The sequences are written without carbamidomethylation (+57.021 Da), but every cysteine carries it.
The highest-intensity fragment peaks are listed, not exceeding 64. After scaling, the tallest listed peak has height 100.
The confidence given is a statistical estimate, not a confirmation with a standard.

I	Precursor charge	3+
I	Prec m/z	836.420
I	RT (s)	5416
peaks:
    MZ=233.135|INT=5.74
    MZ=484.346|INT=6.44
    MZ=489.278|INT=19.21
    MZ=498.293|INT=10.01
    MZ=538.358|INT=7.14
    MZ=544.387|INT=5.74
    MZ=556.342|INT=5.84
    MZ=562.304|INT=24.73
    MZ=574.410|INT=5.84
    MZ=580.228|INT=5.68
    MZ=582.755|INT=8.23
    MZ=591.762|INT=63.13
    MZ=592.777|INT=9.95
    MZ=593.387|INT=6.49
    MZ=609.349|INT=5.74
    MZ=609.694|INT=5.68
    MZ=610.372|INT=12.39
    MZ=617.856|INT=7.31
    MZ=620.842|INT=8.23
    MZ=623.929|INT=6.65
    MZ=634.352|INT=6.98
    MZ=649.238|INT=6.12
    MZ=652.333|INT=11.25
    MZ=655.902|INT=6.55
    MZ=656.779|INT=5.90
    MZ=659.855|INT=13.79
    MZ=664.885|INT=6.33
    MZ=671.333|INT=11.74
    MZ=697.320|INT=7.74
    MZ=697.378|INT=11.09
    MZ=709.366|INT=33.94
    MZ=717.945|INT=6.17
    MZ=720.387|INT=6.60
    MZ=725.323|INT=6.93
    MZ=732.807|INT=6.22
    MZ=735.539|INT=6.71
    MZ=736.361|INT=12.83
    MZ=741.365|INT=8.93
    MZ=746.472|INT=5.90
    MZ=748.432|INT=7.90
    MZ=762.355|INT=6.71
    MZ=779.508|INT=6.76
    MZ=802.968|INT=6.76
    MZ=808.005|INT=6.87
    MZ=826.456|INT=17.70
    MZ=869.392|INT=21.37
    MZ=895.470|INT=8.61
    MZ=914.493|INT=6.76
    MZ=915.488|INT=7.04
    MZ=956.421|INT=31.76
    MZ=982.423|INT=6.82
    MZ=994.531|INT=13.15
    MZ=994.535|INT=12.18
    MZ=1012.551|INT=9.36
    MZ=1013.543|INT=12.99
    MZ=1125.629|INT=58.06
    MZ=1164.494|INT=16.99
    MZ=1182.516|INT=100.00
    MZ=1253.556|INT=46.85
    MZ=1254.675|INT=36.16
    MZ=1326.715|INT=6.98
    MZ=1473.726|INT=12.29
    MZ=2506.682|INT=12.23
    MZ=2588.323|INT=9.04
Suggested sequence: ILGPNSMLSVLEAPESCGYSLNR
Probability: 0.90
Modifications: only the fixed ones
Chemical formula: C107H175N29O36S2
Bond coverage: 10 of 22
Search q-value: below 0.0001
Observed mass: 2506.238 Da
What each peak is:
- y4, 489.28
- y10-H2O++, 582.76
- y10++, 591.76
- y5, 652.33
- y6, 709.37
- b8, 826.46
- y7, 869.39
- b9-H2O, 895.47
- y8, 956.42
- b10-H2O, 994.54
- b10, 1012.55
- b11, 1125.63
- y10-H2O, 1164.49
- y10, 1182.52
- y11, 1253.56
- b12, 1254.68

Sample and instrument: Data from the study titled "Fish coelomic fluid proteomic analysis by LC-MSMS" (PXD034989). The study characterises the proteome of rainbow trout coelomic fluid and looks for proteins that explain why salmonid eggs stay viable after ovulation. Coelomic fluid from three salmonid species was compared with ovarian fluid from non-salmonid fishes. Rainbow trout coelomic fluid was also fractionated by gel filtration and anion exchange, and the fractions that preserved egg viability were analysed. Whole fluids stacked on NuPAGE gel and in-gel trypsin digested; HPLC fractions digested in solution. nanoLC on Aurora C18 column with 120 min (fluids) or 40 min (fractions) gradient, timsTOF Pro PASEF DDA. Cleavage enzyme: trypsin. The instrument used was timsTOF Pro.